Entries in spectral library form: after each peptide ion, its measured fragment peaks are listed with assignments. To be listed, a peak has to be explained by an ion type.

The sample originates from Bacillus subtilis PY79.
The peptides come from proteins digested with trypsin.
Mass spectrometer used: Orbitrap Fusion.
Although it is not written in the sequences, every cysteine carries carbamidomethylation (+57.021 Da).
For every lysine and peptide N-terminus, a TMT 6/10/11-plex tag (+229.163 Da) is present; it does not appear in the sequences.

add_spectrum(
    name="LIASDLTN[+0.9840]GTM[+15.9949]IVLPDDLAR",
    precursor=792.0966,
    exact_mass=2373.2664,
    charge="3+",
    mz_array=[175.119,230.171,315.261,328.116,343.256,359.242,456.341,474.270,527.379,614.412,686.351,729.439,799.436,842.525,898.505,925.563,943.573,1011.590,1058.600,1094.628,1115.623,1198.658],
    intensity_array=[21,66,10,16,21,27,20,28,17,9,62,100,43,49,56,14,41,24,21,11,16,23],
    ion=["y1","intact tag","a1","int(PDD)","b1","y3","b2","y4","b3","b4","y6","b5","y7","b6","y8","b7-H2O","b7","y9","b8","y10-CH4SO","b9","b10-H2O"]
)
Chance of being right: 99%